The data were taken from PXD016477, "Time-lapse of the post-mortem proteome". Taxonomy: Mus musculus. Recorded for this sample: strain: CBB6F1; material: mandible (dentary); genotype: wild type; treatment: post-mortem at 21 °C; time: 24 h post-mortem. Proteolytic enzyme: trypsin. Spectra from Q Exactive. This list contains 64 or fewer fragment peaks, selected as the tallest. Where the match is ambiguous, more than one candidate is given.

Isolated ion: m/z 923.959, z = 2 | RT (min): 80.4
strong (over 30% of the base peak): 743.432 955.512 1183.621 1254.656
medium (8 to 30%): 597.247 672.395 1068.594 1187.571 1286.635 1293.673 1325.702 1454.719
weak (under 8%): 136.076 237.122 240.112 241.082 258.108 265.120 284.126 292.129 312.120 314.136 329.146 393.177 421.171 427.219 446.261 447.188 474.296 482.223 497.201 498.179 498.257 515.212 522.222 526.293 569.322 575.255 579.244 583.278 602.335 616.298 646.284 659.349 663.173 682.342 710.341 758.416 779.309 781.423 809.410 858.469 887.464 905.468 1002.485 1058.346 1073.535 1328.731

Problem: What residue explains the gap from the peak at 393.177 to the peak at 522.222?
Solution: gap=129.045; residue=glutamate (E); residue mass=129.043

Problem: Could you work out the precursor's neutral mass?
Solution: Computed: 1845.903 Da. Method: (m/z − 1.00728) × 2.

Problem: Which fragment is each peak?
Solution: 136.076 (imm(Y)); 237.122 (a2); 258.108 (internal QE); 265.120 (b2); 284.126 (internal PDA); 292.129 (internal YQ); 314.136 (internal PTD); 329.146 (internal QEA); 393.177 (b3); 421.171 (internal YQE); 427.219 (internal PTDL); 474.296 (y4); 482.223 (internal PDAPT); 522.222 (b4); 526.293 (y10-NH3^2); 575.255 (b5-H2O); 646.284 (b6-H2O); 672.395 (y6); 743.432 (y7); 858.469 (y8); 955.512 (y9); 1068.594 (y10); 1183.621 (y11); 1254.656 (y12); 1325.702 (y13)

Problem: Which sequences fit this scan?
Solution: TYQEAADLPDAPTDLVK
Est. probability: 99%

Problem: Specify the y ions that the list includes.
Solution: y4, y6, y7, y8, y9, y10, y11, y12 and y13.

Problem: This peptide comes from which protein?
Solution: Aspartyl/asparaginyl beta-hydroxylase (Asph, Q8BSY0), residues 387 to 403.

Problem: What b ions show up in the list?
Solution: b2, b3 and b4.